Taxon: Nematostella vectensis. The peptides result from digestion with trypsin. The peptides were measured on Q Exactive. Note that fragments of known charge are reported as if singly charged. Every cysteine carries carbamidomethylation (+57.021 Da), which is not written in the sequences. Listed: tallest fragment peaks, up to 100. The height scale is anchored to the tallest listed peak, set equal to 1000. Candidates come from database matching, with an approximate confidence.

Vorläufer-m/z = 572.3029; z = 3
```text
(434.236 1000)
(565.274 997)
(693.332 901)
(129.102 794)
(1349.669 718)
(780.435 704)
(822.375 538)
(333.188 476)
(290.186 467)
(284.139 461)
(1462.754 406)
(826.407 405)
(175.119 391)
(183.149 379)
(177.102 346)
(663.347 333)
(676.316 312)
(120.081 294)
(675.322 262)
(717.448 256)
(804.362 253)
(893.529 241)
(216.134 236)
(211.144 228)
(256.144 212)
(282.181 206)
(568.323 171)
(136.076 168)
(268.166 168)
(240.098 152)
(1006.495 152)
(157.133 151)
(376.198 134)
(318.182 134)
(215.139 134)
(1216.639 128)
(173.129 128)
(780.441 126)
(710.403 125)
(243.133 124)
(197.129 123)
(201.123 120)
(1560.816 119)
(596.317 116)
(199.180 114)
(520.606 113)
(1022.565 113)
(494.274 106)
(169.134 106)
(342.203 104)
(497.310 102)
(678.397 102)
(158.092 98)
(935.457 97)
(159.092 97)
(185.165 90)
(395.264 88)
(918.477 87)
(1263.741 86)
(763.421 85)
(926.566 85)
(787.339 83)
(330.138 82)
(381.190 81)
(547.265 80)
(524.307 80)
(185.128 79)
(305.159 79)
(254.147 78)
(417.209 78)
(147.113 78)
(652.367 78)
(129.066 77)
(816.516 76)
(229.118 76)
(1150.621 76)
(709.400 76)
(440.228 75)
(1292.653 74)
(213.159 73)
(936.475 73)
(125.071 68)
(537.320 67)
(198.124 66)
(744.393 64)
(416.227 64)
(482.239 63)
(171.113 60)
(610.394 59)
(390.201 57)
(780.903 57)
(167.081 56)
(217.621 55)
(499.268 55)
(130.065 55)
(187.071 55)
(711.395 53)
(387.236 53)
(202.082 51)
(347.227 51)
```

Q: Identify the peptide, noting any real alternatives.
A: SKPWPLALEQMTGTR
ID confidence: 0.98
Next best: none close

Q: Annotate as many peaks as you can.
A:
158.092 → y1-NH3
159.092 → imm W
175.119 → y1
198.124 → b2-H2O
216.134 → b2
217.621 → y4++
282.181 → int. PLA
333.188 → y3
381.190 → int. PWP
395.264 → int. PLAL
416.227 → y4-H2O
417.209 → y4-NH3
434.236 → y4
482.239 → b4-NH3
494.274 → int. PWPL
499.268 → b4
524.307 → int. PLALE
547.265 → y5-H2O
565.274 → y5
568.323 → a5
596.317 → b5
652.367 → int. PLALEQ
675.322 → y6-H2O
678.397 → int. PWPLAL
693.332 → y6
709.400 → b6
763.421 → b7-NH3
780.441 → b7
804.362 → y7-H2O
822.375 → y7
893.529 → b8
935.457 → y8
1006.495 → y9
1022.565 → b9
1150.621 → b10
1216.639 → y11